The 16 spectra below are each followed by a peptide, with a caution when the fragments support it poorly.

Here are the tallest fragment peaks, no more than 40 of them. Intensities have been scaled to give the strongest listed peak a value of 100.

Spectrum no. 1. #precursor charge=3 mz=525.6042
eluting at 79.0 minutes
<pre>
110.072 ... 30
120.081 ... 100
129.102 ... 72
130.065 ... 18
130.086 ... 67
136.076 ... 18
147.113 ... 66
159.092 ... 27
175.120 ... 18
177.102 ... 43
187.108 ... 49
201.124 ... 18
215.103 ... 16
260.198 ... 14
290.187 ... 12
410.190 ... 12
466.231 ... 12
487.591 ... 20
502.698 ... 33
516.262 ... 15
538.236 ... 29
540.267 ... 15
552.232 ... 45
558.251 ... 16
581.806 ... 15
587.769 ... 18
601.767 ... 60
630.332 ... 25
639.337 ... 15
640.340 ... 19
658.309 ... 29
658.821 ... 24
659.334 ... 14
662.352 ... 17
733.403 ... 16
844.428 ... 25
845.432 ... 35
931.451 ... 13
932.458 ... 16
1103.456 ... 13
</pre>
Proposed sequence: DVTPPPETEVVLIK plus a calcium ion in place of two protons (+37.947 Da), site not determined, 0.40; or other, 0.60
Precursor neutral mass: 1573.791 Da
Annotated peaks: 147.113 (y1 +K), 260.198 (y2 +I), 581.806 (y10^2), 630.332 (y11^2 +P), 215.103 (b2 +DV), 1103.456 (b10), 129.102 (y1-18), 130.086 (y1-17), 187.108 (a2)

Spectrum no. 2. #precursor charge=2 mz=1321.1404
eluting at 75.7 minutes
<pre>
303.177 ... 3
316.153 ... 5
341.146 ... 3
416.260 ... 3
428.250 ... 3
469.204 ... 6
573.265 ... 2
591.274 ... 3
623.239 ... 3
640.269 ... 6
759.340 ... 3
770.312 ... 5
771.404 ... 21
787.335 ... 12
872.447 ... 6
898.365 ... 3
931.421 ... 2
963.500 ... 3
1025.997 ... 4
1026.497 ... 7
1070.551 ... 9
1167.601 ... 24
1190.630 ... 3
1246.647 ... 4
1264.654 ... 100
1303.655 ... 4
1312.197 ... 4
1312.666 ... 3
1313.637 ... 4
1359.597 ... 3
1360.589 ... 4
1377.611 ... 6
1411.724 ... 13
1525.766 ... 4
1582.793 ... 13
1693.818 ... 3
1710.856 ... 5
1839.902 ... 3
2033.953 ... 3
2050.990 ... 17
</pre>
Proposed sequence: TVDFQPNEQGNFPPPTTPEELGAR, 0.99
Elemental formula: C116H173N31O40; Species: Homo sapiens; Precursor neutral mass: 2640.266 Da
Annotated peaks: 303.177 (y3 +GAR), 416.260 (y4 +L), 771.404 (y7 +PEE), 872.447 (y8 +T), 1070.551 (y10 +PT), 1167.601 (y11 +P), 1264.654 (y12 +P), 1411.724 (y13 +F), 1525.766 (y14 +N), 1582.793 (y15 +G), 1710.856 (y16 +Q), 1839.902 (y17 +E), 2050.990 (y19 +PN), 1025.997 (y19^2), 316.153 (b3 +TVD), 591.274 (b5 +FQ), 931.421 (b8 +PNE), 1377.611 (b12), 1246.647 (y12-18), 1693.818 (y16-17), 2033.953 (y19-17), 573.265 (b5-18), 1359.597 (b12-18), 1360.589 (b12-17), 341.146 (internal PNE), 469.204 (internal QPNE), 640.269 (internal PNEQGN), 1026.497 (y19^2 iso1)

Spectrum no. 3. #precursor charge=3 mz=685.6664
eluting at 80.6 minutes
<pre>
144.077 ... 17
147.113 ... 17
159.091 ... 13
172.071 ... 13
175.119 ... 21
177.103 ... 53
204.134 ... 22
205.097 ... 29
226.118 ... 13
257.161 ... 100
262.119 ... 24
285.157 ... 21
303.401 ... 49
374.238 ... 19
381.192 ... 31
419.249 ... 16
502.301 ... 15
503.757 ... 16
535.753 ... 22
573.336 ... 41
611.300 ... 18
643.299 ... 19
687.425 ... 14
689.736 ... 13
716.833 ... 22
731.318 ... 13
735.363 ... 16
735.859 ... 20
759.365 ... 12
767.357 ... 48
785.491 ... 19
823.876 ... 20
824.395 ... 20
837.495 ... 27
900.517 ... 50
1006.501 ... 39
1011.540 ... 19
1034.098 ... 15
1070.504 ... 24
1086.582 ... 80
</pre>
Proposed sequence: GFGFITFTNPEH[+57.0215]ASVAM[+15.9949]R, 0.25; or GFGFITFTNPE[+57.0215]HASVAM[+15.9949]R, 0.10; or other, 0.65
Precursor neutral mass: 2053.977 Da
Annotated peaks (first sequence): 175.119 (y1 +R), 1070.504 (y9), 535.753 (y9^2), 643.299 (y11^2 +TN), 716.833 (y12^2 +F), 767.357 (y13^2 +T), 205.097 (b2 +GF), 262.119 (b3 +G), 1006.501 (y9-64), 503.757 (y9-64^2), 611.300 (y11-64^2), 735.363 (y13-64^2), 177.103 (a2), 735.859 (y13-64^2 iso1)

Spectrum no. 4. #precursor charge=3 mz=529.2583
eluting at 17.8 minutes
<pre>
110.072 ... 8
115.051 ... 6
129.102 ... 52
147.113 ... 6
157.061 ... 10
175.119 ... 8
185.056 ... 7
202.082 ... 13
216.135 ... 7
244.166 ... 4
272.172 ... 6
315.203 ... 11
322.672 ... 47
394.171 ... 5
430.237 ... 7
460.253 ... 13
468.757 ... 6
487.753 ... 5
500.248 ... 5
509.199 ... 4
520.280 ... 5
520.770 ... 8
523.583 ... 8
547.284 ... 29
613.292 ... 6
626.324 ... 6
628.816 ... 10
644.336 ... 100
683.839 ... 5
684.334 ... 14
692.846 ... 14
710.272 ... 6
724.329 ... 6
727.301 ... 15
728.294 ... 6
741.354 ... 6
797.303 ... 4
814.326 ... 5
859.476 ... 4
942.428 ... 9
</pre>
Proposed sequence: SNQN[-17.0265]GKDSKPSSTPR, 0.70; or other, 0.30
Precursor neutral mass: 1584.753 Da
Annotated peaks: 175.119 (y1 +R), 272.172 (y2 +P), 460.253 (y4 +ST), 547.284 (y5 +S), 644.336 (y6 +P), 322.672 (y6^2), 430.237 (y8^2 +SK), 487.753 (y9^2 +D), 628.816 (y12^2 +N[-17.0265]GK), 692.846 (y13^2 +Q), 500.248 (y14^3 +N), 202.082 (b2 +SN), 727.301 (b7), 814.326 (b8 +S), 942.428 (b9 +K), 626.324 (y6-18), 683.839 (y13-18^2), 684.334 (y13-17^2), 741.354 (y14-17^2), 185.056 (b2-17), 710.272 (b7-17), 797.303 (b8-17), 523.583 (precursor-17^3), 216.135 (internal SK)

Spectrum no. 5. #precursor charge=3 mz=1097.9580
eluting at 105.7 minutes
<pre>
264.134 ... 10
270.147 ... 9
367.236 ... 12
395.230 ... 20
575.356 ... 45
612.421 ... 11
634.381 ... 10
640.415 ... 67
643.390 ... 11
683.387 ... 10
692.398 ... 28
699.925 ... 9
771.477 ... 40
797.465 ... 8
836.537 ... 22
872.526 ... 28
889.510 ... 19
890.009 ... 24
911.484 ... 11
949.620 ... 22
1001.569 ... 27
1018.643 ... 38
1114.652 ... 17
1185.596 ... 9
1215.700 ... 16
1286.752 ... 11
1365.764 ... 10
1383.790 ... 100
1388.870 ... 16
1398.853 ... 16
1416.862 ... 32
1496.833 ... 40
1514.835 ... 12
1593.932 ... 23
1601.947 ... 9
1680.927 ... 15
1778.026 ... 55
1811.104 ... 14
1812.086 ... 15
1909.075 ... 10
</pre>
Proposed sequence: RLGSLLPVLS[+79.9663]PTSLPSPLPATLETPVPAFLK, 0.95
Elemental formula: C151H252N35O44P; Species: Homo sapiens; Precursor neutral mass: 3290.852 Da
Annotated peaks: 575.356 (y5), 771.477 (y7 +PV), 872.526 (y8 +T), 1001.569 (y9 +E), 1114.652 (y10 +L), 1215.700 (y11 +T), 1383.790 (y13 +PA), 692.398 (y13^2), 1593.932 (y15 +PL), 797.465 (y15^2), 1778.026 (y17 +PS), 889.510 (y17^2), 640.415 (b6), 836.537 (b8 +PV), 949.620 (b9 +L), 1514.835 (b14), 1909.075 (b18), 683.387 (y13-18^2), 1018.643 (b10-98), 1416.862 (b14-98), 1496.833 (b14-18), 612.421 (a6), 270.147 (internal PAT), 395.230 (internal LPSP), 890.009 (y17^2 iso1)

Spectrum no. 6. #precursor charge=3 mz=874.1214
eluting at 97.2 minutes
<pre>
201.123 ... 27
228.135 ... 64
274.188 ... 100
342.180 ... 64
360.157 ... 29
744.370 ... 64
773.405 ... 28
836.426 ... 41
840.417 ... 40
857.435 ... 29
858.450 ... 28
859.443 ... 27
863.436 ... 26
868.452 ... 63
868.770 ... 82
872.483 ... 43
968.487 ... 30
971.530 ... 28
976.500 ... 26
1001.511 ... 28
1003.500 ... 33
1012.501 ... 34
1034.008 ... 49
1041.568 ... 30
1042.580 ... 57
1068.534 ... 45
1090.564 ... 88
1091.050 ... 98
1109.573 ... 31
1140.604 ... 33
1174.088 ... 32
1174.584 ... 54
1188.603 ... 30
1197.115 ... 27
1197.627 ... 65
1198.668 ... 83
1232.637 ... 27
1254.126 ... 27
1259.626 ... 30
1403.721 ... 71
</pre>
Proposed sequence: INNVIDNLIVAPGTFEVQIEEVR with a potassium ion in place of a proton (+37.956 Da) (unlocalised), 0.40; or other, 0.60
Precursor neutral mass: 2619.342 Da
Annotated peaks: 274.188 (y2 +VR), 773.405 (y6), 872.483 (y7 +V), 1001.511 (y8 +E), 1403.721 (y12), 1034.008 (y18^2), 1090.564 (y19^2 +I), 1197.115 (y21^2 +NV), 1254.126 (y22^2 +N), 836.426 (y22^3), 228.135 (b2 +IN), 342.180 (b3 +N), 1232.637 (y10-17), 1188.603 (y21-17^2), 868.452 (precursor-17^3), 1197.627 (y21^2 iso1)

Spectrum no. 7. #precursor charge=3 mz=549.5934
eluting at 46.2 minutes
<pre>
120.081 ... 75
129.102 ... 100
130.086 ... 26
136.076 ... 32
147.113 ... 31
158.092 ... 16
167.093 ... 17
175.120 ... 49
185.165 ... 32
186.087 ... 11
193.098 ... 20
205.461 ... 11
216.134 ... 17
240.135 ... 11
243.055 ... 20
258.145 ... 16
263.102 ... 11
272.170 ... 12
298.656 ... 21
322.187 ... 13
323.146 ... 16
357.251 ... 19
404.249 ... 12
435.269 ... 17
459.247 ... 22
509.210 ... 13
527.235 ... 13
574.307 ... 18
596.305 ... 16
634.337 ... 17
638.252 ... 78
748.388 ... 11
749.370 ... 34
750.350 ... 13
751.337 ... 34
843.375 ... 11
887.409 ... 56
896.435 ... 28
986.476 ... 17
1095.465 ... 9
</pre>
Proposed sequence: [+57.0215]-HQEGEIFDTEKEK, 0.45; or H[+57.0215]QEGEIFDTEKEK, 0.25; or other, 0.30
Precursor neutral mass: 1645.758 Da
Annotated peaks (first sequence): 147.113 (y1 +K), 404.249 (y3 +KE), 634.337 (y5 +TE), 749.370 (y6 +D), 896.435 (y7 +F), 323.146 (b2 +[+57.0215]-HQ), 509.210 (b4 +EG), 638.252 (b5 +E), 751.337 (b6 +I), 129.102 (y1-18), 130.086 (y1-17), 258.145 (y2-18), 167.093 (a1), 120.081 (imm F)

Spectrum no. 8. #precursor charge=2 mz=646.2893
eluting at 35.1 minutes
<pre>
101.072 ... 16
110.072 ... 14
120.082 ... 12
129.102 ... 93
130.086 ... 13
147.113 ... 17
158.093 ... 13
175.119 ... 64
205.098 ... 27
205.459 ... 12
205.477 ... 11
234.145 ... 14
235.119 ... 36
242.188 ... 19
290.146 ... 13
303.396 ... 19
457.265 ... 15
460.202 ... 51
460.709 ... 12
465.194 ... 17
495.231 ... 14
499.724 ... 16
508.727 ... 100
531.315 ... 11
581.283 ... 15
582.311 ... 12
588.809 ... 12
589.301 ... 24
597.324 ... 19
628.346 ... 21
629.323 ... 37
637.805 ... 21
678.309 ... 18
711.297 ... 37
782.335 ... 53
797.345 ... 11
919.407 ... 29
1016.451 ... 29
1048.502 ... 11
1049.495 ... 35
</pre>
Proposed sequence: FGAPHASESC[+71.0371]SK, 0.75; or other, 0.25
Precursor neutral mass: 1290.564 Da
Annotated peaks: 147.113 (y1 +K), 234.145 (y2 +S), 711.297 (y6), 782.335 (y7 +A), 919.407 (y8 +H), 460.202 (y8^2), 1016.451 (y9 +P), 508.727 (y9^2), 205.098 (b2 +FG), 581.283 (b6), 129.102 (y1-18), 130.086 (y1-17), 499.724 (y9-18^2), 235.119 (internal PH), 110.072 (imm H), 120.082 (imm F)

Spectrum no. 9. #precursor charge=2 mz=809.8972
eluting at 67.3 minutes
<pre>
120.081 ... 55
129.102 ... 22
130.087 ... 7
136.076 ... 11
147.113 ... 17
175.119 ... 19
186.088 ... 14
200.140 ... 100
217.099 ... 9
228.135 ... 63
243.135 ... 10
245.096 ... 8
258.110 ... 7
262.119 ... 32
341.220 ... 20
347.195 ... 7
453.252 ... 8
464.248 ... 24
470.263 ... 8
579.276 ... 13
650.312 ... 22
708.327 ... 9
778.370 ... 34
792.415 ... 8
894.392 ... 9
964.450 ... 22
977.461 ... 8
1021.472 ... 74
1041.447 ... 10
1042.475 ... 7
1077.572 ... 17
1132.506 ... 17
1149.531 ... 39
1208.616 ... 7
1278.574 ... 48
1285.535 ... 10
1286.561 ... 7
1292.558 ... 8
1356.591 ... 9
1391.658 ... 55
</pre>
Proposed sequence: [+57.0215]-GILEQGWQADSTTR, 0.65; or other, 0.35
Precursor neutral mass: 1617.780 Da
Annotated peaks: 175.119 (y1 +R), 464.248 (y4 +STT), 579.276 (y5 +D), 650.312 (y6 +A), 778.370 (y7 +Q), 964.450 (y8 +W), 1021.472 (y9 +G), 1149.531 (y10 +Q), 1278.574 (y11 +E), 1391.658 (y12 +L), 228.135 (b2 +[+57.0215]-GI), 341.220 (b3 +L), 470.263 (b4 +E), 1132.506 (y10-17), 200.140 (a2), 186.088 (internal QG), 243.135 (internal LE), 258.110 (internal EQ)

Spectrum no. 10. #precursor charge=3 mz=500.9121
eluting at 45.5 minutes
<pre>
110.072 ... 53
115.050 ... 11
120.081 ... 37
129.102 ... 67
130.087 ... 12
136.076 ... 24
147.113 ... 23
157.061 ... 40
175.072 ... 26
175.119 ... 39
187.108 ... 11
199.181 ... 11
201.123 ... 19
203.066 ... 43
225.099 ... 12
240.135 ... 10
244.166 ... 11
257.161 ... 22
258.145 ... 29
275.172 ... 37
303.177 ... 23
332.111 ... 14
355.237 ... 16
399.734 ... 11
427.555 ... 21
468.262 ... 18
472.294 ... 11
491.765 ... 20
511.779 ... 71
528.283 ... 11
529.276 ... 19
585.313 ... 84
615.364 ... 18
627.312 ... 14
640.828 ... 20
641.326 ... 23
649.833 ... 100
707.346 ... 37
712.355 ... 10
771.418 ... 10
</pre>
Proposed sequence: SDEFSHLRPEQR, 0.99
Elemental formula: C63H97N21O22; Species: Homo sapiens; Precursor neutral mass: 1499.714 Da
Annotated peaks: 175.119 (y1 +R), 303.177 (y2 +Q), 529.276 (y4 +PE), 399.734 (y6^2 +LR), 468.262 (y7^2 +H), 511.779 (y8^2 +S), 585.313 (y9^2 +F), 649.833 (y10^2 +E), 707.346 (y11^2 +D), 203.066 (b2 +SD), 332.111 (b3 +E), 640.828 (y10-18^2), 641.326 (y10-17^2), 175.072 (a2), 225.099 (internal SH), 110.072 (imm H), 120.081 (imm F)

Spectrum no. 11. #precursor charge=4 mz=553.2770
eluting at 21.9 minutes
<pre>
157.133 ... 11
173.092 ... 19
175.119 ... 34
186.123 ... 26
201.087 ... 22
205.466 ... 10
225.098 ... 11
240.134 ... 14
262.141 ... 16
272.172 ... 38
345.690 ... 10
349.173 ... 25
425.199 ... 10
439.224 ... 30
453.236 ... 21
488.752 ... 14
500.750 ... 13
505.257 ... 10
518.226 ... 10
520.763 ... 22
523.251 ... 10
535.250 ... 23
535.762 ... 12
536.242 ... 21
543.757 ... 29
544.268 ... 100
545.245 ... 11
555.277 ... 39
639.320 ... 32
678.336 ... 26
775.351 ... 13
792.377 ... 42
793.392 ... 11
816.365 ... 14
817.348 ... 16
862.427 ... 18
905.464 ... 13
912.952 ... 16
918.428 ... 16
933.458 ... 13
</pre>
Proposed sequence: K[+57.0215]AEGGGGGGRPGAPAAGDGKTEQK, 0.25; or [+57.0215]-KAEGGGGGGRPGAPAAGDGKTEQK, 0.10; or other, 0.65
Precursor neutral mass: 2209.079 Da
Annotated peaks (first sequence): 505.257 (y4), 345.690 (y6^2 +GK), 862.427 (y8 +GD), 933.458 (y9 +A), 912.952 (y21^2), 555.277 (b13^2), 639.320 (b15^2 +PA), 240.134 (b2-17)

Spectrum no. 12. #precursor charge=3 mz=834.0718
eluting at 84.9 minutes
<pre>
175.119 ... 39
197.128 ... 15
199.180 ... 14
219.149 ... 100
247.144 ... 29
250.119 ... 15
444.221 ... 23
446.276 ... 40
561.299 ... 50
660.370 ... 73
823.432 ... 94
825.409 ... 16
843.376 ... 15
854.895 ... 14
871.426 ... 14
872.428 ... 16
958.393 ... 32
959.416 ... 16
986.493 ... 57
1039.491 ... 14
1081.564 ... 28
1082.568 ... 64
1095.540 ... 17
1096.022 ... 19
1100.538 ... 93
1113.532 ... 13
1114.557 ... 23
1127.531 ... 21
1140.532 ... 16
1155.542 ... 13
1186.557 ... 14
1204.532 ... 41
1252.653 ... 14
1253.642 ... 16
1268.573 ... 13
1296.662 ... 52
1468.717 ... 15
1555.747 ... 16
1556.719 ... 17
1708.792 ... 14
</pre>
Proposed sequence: FVDGLM[+15.9949]IH[+15.9949]SGDPVNYYVDTAVR, 0.90
Elemental formula: C111H166N28O36S; Species: Homo sapiens; Precursor neutral mass: 2499.194 Da
Annotated peaks: 175.119 (y1 +R), 446.276 (y4 +TAV), 561.299 (y5 +D), 660.370 (y6 +V), 823.432 (y7 +Y), 986.493 (y8 +Y), 1100.538 (y9 +N), 1296.662 (y11 +PV), 1468.717 (y13 +GD), 1555.747 (y14 +S), 1708.792 (y15 +H[+15.9949]), 854.895 (y15^2), 1127.531 (y20^2), 247.144 (b2 +FV), 1204.532 (b11), 1140.532 (b11-64), 219.149 (a2), 197.128 (internal PV)

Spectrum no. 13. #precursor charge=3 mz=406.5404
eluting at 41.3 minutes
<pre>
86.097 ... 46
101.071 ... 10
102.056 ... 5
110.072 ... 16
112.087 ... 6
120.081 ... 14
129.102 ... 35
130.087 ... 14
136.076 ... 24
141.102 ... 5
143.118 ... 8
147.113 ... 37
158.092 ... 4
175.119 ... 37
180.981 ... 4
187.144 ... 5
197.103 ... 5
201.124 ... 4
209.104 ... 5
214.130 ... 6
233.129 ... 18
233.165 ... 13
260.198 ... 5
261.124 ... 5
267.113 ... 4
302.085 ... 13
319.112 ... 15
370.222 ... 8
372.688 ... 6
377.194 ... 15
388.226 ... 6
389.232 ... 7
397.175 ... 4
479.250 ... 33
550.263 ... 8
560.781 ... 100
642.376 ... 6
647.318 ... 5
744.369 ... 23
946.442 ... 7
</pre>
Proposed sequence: PYGRPPPYDR, 0.99
Elemental formula: C56H80N16O15; Species: Homo sapiens; Precursor neutral mass: 1216.599 Da
Annotated peaks: 175.119 (y1 +R), 550.263 (y4 +PYD), 647.318 (y5 +P), 744.369 (y6 +P), 372.688 (y6^2), 479.250 (y8^2 +GR), 560.781 (y9^2 +Y), 261.124 (b2 +PY), 158.092 (y1-17), 233.129 (a2), 214.130 (internal GR), 377.194 (internal YGR), 112.087 (imm R-17), 136.076 (imm Y)

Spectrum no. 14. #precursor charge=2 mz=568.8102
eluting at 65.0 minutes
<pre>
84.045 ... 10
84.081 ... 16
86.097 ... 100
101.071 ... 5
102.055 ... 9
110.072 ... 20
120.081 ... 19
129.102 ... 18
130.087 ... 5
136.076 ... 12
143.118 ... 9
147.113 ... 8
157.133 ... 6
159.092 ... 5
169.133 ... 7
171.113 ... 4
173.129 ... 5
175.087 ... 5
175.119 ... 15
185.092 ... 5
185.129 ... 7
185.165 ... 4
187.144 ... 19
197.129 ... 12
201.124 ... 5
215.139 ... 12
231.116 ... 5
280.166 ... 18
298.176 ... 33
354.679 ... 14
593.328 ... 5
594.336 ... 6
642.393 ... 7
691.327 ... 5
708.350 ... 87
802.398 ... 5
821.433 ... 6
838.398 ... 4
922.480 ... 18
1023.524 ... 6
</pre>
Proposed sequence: ITTIPVC[+71.0371]YR, 0.70; or other, 0.30
Precursor neutral mass: 1135.606 Da
Annotated peaks: 175.119 (y1 +R), 708.350 (y5), 354.679 (y5^2), 821.433 (y6 +I), 922.480 (y7 +T), 1023.524 (y8 +T), 215.139 (b2 +IT), 691.327 (y5-17), 197.129 (b2-18), 298.176 (b3-18), 187.144 (a2), 86.097 (imm L/I), 136.076 (imm Y)

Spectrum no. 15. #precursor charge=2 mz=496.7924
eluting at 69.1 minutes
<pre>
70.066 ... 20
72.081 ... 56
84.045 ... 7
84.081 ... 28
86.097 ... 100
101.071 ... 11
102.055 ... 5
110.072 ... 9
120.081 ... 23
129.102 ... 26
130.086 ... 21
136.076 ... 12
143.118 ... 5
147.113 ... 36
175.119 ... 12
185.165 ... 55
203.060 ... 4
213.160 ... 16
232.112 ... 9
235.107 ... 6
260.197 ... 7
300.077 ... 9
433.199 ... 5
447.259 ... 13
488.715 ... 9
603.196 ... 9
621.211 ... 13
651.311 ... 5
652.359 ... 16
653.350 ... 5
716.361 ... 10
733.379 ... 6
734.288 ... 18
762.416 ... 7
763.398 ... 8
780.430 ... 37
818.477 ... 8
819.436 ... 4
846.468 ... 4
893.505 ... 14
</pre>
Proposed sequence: VLQALEGLK with a sodium ion in place of a proton (+21.982 Da); the site is not settled, 0.90
Species: Homo sapiens; Precursor neutral mass: 991.570 Da
Annotated peaks: 147.113 (y1 +K), 260.197 (y2 +L), 652.359 (y6), 780.430 (y7 +Q), 893.505 (y8 +L), 447.259 (y8^2), 213.160 (b2 +VL), 733.379 (b7), 846.468 (b8 +L), 129.102 (y1-18), 130.086 (y1-17), 762.416 (y7-18), 763.398 (y7-17), 716.361 (b7-17), 185.165 (a2), 818.477 (a8), 72.081 (imm V), 84.045 (imm Q-17), 84.081 (imm K-17), 86.097 (imm L/I), 101.071 (imm Q)

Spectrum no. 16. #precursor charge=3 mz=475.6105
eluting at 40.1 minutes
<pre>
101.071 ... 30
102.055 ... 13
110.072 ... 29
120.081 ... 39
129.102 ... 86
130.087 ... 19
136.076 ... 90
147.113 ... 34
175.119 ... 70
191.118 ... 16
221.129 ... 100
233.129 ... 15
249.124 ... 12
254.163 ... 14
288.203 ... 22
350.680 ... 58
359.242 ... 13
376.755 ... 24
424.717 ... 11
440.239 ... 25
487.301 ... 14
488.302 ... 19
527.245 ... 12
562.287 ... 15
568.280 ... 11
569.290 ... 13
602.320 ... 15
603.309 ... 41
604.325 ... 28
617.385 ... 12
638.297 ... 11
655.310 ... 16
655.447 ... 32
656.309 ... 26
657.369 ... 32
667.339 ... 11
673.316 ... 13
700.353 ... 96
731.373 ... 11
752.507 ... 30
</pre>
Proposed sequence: KE[+57.0215]ETQPPVALKK, 0.20; or KEE[+57.0215]TQPPVALKK, 0.15; or other, 0.65
Precursor neutral mass: 1423.810 Da
Annotated peaks (first sequence): 147.113 (y1 +K), 655.447 (y6), 752.507 (y7 +P), 376.755 (y7^2), 673.316 (b5), 129.102 (y1-18), 130.087 (y1-17), 527.245 (b4-18), 655.310 (b5-18), 101.071 (imm Q), 102.055 (imm E)

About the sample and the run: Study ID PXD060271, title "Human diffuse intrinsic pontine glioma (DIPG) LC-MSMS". Derived from Homo sapiens. The study examines how H3.3K27M oncohistones drive CREB5/ID1 expression to sustain stem-like states in diffuse intrinsic pontine glioma (DIPG) cells, and how CREB5 works with the chromatin remodeler BRG1. This dataset is an anti-Flag immunoprecipitation mass spectrometry experiment in DIPG cells, comparing a Flag-tagged bait with an empty vector control. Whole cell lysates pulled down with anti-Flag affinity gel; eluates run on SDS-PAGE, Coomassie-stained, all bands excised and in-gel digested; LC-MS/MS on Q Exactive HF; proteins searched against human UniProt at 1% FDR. Recorded for this sample: material: cells; extract: anti-Flag immunoprecipitation. The digest was prepared with trypsin. Note that the data were acquired on Q Exactive HF with HCD fragmentation.